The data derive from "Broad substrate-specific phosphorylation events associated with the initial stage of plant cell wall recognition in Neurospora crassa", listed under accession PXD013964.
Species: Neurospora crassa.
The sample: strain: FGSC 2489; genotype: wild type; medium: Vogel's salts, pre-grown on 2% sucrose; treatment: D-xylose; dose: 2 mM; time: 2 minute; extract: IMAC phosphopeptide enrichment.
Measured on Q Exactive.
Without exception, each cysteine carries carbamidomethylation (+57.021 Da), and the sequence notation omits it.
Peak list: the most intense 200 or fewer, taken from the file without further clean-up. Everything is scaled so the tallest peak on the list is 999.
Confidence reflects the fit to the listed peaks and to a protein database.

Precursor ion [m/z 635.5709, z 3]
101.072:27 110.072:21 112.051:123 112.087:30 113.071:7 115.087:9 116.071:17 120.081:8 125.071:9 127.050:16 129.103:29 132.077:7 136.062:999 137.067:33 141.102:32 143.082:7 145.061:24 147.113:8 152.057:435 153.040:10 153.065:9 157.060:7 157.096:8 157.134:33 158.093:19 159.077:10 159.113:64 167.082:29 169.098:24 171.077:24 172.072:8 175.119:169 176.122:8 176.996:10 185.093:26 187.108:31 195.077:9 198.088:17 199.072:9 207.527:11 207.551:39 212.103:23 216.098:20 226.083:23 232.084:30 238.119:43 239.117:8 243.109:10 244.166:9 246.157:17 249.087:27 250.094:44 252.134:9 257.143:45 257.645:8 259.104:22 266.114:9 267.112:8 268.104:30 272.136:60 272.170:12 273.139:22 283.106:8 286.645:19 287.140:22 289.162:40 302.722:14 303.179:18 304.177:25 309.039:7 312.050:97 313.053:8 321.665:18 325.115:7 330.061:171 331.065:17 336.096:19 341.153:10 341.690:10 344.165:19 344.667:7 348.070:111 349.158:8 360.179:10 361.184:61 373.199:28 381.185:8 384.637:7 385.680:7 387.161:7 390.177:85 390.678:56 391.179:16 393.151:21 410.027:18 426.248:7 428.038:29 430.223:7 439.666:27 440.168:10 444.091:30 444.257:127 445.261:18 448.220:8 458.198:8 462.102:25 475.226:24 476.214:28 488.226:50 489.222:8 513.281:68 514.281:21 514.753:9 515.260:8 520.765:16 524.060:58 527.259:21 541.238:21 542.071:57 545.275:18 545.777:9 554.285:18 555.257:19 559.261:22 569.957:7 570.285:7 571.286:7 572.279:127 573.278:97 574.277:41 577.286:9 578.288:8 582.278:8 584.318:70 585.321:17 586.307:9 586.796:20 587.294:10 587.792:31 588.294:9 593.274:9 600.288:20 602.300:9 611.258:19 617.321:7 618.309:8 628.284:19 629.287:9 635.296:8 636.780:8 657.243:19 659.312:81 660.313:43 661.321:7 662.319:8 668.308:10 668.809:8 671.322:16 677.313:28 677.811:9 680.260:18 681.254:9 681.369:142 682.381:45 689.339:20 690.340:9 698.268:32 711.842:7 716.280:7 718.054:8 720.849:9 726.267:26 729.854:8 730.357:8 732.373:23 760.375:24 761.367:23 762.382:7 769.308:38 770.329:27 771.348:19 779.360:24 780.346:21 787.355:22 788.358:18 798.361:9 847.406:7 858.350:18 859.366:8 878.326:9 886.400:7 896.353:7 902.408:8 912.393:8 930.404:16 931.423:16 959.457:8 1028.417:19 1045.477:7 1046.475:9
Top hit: RDS[Phospho]FAS[Phospho]STNPAS[Phospho]PTAR
Estimated confidence: toss-up, 60%
Lower-ranked matches: RDS[Phospho]FASS[Phospho]TNPAS[Phospho]PTAR - long shot, 20%; RDS[Phospho]FASST[Phospho]NPAS[Phospho]PTAR - long shot, 15%
Observed mass: 1903.691 Da
Fragment assignments, taking the likeliest candidate:
y1	175.119
y7-H3PO4	681.369
y4	444.257
y7^2	390.177
y6-H3PO4	584.318
y5-H3PO4	513.281
b2	272.136
y7^2 13C	390.678
b4-H3PO4	488.226
y5-H3PO4^2	257.143
y7-H3PO4 13C	682.381
R-NH3 immonium	112.087
b6-H3PO4	726.267
b5-H3PO4	559.261
b2 13C	273.139
y5-H3PO4 13C	514.281
y10^2	541.238
int PAS[Phospho]	336.096
y5	611.258
b5	657.243
y1-NH3	158.093
y4 13C	445.261
y2	246.157
y6-H3PO4 13C	585.321
y7^2 13C2	391.179
b4-H3PO4 13C	489.222
F immonium	120.081
y5-H3PO4^2 13C	257.645
y1 13C	176.122
y4-H2O	426.248